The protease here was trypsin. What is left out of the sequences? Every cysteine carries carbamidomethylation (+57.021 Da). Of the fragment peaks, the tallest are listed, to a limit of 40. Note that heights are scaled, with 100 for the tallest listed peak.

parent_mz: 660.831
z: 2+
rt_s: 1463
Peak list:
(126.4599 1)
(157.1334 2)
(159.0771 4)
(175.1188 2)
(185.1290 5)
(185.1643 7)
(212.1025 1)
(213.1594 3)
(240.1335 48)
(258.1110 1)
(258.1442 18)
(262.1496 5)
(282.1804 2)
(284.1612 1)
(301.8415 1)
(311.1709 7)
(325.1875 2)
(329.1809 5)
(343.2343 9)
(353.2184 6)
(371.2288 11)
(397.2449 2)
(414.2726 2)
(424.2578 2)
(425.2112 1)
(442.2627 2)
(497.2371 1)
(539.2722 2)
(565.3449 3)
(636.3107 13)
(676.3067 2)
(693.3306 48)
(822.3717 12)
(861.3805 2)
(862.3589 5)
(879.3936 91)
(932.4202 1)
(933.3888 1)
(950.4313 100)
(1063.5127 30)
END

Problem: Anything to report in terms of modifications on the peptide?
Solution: No, nothing to report.

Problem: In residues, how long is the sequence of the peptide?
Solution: A total of 13 residues.

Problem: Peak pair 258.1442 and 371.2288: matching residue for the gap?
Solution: The spacing of 113.0846 matches leucine or isoleucine (L/I), whose residue mass is 113.0841.

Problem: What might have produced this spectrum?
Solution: ASVIAGEGPNYSR, probability 99%

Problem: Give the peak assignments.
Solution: internal-IA-CO = 157.1334, b2 = 159.0771, y1 = 175.1188, internal-IA = 185.1290, internal-VI-CO = 185.1643, internal-PN = 212.1025, internal-VI = 213.1594, b3-H2O = 240.1335, b3 = 258.1442, y2 = 262.1496, a4 = 343.2343, b4-H2O = 353.2184, b4 = 371.2288, a5 = 414.2726, b5-H2O = 424.2578, y3 = 425.2112, b5 = 442.2627, y5 = 636.3107, y6-NH3 = 676.3067, y6 = 693.3306, y7 = 822.3717, y8-H2O = 861.3805, y8-NH3 = 862.3589, y8 = 879.3936, y9-H2O = 932.4202, y9 = 950.4313, y10 = 1063.5127

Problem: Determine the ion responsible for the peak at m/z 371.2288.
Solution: The peak at m/z 371.2288 is b4: the first 4 residues (ASVI), charge 1+.

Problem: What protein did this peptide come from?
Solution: AB hydrolase-1 domain-containing protein (SMACR_09322, A0A8S8ZMF7), residues 76 to 88.

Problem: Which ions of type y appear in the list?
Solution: y1, y2, y3, y5, y6, y7, y8, y9 and y10.

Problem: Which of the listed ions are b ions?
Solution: b2, b3, b4 and b5.